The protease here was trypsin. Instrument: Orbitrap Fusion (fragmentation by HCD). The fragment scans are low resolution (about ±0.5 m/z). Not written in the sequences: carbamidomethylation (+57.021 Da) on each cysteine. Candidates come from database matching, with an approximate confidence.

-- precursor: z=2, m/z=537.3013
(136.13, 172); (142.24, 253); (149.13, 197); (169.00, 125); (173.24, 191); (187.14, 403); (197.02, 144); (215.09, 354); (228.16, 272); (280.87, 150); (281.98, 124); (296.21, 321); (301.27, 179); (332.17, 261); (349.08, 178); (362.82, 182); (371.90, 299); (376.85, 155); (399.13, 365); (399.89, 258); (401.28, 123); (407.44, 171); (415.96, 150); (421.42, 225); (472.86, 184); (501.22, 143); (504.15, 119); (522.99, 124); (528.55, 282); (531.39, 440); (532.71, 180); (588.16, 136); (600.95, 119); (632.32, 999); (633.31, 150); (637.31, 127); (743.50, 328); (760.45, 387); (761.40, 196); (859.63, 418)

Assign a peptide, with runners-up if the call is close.
#1 LTVQTAQGQK	firm

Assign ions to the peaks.
- y3, 332.17
- y5, 531.39
- y6, 632.32
- y7, 760.45
- y8, 859.63
- b2, 215.09
- b2-H2O, 197.02
- b3-H2O, 296.21
- a2, 187.14
- prec-H2O²⁺, 528.55
- y6 isotope, 633.31
- y7 isotope, 761.40

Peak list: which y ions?
y3, y5, y6, y7 and y8.